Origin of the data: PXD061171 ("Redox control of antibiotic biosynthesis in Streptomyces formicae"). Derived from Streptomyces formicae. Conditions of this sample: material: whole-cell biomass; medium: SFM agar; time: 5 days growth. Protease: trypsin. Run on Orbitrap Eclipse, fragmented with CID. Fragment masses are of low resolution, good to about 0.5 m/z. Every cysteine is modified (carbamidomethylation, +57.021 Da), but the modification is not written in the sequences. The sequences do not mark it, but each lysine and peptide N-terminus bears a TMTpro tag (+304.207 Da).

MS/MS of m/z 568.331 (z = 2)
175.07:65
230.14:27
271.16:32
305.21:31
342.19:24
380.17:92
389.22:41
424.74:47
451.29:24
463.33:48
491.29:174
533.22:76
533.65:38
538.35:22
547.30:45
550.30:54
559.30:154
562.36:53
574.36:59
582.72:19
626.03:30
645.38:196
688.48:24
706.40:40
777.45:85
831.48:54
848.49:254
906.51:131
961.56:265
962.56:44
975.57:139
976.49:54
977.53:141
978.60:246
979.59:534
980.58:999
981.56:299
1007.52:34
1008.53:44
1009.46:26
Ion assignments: y1 +R at 175.07 | y6 at 574.36 | y7 +A at 645.38 | b1 +W at 491.29 | b2 +A at 562.36 | b4 +GS at 706.40 | b5 +A at 777.45 | b6 +A at 848.49 | b7 +I at 961.56 | y2-NH3 at 271.16 | y3-NH3 at 342.19 | b4-H2O at 688.48 | b6-NH3 at 831.48 | a1 at 463.33 | p-H2O^2 at 559.30 | b7 M+1 at 962.56
Assignment: WAGSAAIR (confidence 0.99)
Theoretical neutral mass: 1134.6470 Da; Organism: Streptomyces formicae; Observed mass: 1134.647 Da